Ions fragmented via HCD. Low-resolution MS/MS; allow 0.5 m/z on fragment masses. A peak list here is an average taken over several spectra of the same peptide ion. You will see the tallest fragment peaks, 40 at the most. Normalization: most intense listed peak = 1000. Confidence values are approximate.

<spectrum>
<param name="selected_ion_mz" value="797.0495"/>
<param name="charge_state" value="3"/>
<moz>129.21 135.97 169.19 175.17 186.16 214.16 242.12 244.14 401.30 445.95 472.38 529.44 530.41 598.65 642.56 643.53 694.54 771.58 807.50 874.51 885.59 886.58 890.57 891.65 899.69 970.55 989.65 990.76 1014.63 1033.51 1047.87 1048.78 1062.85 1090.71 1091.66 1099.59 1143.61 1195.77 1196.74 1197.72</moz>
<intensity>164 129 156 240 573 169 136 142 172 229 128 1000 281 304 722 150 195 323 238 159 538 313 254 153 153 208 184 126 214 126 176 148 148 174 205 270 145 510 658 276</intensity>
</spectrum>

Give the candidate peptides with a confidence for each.
1. NVDLDHLYEM(ox)EENEIGALIR (very strong)

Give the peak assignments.
175.17 [y1 +R]; 401.30 [y3 +LI]; 472.38 [y4 +A]; 529.44 [y5 +G]; 642.56 [y6 +I]; 771.58 [y7 +E]; 885.59 [y8 +N]; 1014.63 [y9 +E]; 1143.61 [y10 +E]; 214.16 [b2 +NV]; 694.54 [b6]; 807.50 [b7 +L]; 970.55 [b8 +Y]; 1099.59 [b9 +E]; 874.51 [b14(2+)]; 186.16 [a2]; 530.41 [y5 iso1]; 643.53 [y6 iso1]; 886.58 [y8 iso1]

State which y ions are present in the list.
y1, y3, y4, y5, y6, y7, y8, y9 and y10.

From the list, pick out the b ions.
b2, b6, b7, b8, b9 and b14.

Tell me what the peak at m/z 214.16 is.
m/z: 214.16 | Ion: b2 | Description: the first 2 residues (NV), charge 1+